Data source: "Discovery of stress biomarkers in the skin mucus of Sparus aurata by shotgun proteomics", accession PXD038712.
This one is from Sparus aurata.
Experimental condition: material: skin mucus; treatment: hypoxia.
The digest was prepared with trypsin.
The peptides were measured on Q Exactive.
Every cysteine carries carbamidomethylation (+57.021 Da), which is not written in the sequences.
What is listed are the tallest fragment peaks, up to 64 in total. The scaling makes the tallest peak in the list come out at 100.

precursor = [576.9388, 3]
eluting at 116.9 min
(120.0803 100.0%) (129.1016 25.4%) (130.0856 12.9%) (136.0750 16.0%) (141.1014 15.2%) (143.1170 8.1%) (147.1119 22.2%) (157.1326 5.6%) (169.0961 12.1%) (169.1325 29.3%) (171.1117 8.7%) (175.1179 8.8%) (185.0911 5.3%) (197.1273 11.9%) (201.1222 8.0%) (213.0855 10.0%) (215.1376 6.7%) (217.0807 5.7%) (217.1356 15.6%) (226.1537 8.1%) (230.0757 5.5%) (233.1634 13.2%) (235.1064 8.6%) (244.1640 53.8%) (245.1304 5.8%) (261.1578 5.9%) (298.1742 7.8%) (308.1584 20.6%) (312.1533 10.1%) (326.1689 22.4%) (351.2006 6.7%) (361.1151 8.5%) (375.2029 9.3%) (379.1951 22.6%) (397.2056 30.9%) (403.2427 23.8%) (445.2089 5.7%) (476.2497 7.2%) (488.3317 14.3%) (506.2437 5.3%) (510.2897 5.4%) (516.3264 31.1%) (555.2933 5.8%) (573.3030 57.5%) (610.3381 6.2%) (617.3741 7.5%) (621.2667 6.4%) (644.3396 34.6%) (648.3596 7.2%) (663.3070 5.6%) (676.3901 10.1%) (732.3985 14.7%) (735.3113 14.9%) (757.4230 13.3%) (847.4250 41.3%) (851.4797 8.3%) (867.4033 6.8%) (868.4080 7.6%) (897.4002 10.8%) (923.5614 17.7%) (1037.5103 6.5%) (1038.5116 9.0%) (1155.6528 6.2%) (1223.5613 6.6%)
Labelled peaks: y1 +K = 147.1119 | y2 +P = 244.1640 | y3 +M = 375.2029 | y4 +M = 506.2437 | y5 +D = 621.2667 | y6 +N = 735.3113 | b3 +RVF = 403.2427 | b4 +I = 516.3264 | b5 +T = 617.3741 | b6 +D = 732.3985 | b7 +D = 847.4250 | b10 +FND = 1223.5613 | y1-H2O = 129.1016 | y1-NH3 = 130.0856 | y2-H2O = 226.1537 | b2-NH3++ = 120.0803 | a4 = 488.3317 | int. NDM = 361.1151
ID: RVFITDDFNDMMPK
ID confidence: near certain, 99%
Also possible: none
Precursor mass error: -3.8 ppm
Matched intensity: 42%
Precursor neutral mass: 1727.795 Da
Residues whose order the peaks leave open: R1-F3